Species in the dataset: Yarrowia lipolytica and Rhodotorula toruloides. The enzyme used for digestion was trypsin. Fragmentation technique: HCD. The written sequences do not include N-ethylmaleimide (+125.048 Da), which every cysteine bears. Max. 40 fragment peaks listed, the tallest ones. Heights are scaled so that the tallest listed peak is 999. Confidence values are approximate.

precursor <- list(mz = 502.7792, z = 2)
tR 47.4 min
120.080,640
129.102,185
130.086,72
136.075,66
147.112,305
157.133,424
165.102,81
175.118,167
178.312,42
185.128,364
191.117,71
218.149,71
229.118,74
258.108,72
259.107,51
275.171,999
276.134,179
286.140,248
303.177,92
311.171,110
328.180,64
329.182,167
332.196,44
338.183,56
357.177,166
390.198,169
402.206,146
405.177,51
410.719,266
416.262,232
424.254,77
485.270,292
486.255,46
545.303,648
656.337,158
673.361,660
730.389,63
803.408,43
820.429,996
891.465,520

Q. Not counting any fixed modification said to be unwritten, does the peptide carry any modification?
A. No.

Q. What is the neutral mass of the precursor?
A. The expression (m/z − 1.00728) × 2 evaluates to 1003.544 Da.

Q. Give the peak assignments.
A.
175.118: y1
303.177: y2
416.262: y3
545.303: y4
673.361: y5
820.429: y6
410.719: y6++
891.465: y7
185.128: b2
332.196: b3
656.337: y5-NH3
328.180: y5-H2O++
803.408: y6-NH3
402.206: y6-NH3++
157.133: a2
258.108: int. QE
276.134: int. FQ
405.177: int. FQE
120.080: imm. F

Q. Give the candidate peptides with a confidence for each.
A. LAFQELQR
How sure: 99%

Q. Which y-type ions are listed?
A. y1, y2, y3, y4, y5, y6 and y7.

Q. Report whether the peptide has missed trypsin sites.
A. The peptide contains none.